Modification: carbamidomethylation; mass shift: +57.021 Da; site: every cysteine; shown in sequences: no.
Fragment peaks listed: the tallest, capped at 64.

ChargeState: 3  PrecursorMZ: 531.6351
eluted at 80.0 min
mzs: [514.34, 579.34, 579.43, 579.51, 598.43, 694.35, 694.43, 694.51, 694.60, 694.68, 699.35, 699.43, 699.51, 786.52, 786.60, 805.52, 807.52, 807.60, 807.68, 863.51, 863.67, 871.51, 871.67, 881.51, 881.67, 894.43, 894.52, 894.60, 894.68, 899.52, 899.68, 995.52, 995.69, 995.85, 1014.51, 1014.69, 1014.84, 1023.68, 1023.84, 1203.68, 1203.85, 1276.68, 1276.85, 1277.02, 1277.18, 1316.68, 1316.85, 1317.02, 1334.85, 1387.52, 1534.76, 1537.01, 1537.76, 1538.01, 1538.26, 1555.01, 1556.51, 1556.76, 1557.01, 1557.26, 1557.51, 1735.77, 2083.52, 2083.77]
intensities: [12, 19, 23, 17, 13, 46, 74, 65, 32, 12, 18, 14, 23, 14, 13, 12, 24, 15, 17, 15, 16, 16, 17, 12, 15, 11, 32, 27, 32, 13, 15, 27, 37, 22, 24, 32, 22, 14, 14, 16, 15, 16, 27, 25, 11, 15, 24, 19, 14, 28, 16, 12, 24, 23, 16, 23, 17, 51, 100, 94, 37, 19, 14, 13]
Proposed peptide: IKDQITSLDFITAK
How sure: 90%
Chemical formula: C72H121N17O23
Calculated monoisotopic mass: 1591.8821 Da
Share of listed intensity explained: 20%
Backbone bonds with an ion: 5 of 13
Protein match: UvrABC system protein C (uvrC, Q6MTU8)
Stretches of unproven order: I1-I5, F10-K14
What each peak is:
m/z 579.43: y5
m/z 694.43: y6
m/z 807.52: y7
m/z 894.52: y8
m/z 995.69: y9
m/z 598.43: b5
m/z 699.51: b6
m/z 786.52: b7
m/z 899.68: b8
m/z 1014.69: b9
m/z 881.67: b8-H2O

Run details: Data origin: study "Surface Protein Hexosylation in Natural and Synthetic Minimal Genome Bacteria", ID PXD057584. The study covers Mycoplasmoides genitalium G37 and Mycoplasma mycoides subsp. capri str. GM12. Experimental condition: strain: JCVI-Syn3A; material: membrane-enriched cell fraction; genotype: synthetic minimal genome; medium: SP4 medium with 3 mg/mL maltose; time: stationary phase; extract: trypsin/Lys-C digest, C18 cleanup. Peptides were produced with trypsin as the protease. The mass spectrometer was LTQ Orbitrap Velos Pro. The fragment scans are low resolution (about ±0.5 m/z).